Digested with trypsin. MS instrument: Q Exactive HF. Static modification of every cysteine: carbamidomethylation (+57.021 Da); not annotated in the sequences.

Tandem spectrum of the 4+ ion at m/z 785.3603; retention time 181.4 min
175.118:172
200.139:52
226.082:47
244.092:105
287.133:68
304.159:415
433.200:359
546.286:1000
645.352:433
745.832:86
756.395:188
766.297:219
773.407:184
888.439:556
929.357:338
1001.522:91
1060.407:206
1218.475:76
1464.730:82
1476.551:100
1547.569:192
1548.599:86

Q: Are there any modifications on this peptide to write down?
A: No, nothing to report.

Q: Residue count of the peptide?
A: Residues: 26.

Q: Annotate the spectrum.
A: {"y1": 175.118, "y2": 304.159, "y3": 433.200, "y4": 546.286, "y5": 645.352, "y6": 773.407, "y7": 888.439, "y8": 1001.522, "b6": 766.297, "b7": 929.357, "b8": 1060.407, "b10": 1218.475, "b12": 1476.551, "b13": 1547.569, "y2-17": 287.133, "y6-17": 756.395, "int. AK": 200.139, "int. DQ": 244.092}

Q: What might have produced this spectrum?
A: DTDRDYYMSAEEAKEYGLIDQVIEER
Confidence: 99%

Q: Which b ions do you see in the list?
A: b6, b7, b8, b10, b12 and b13.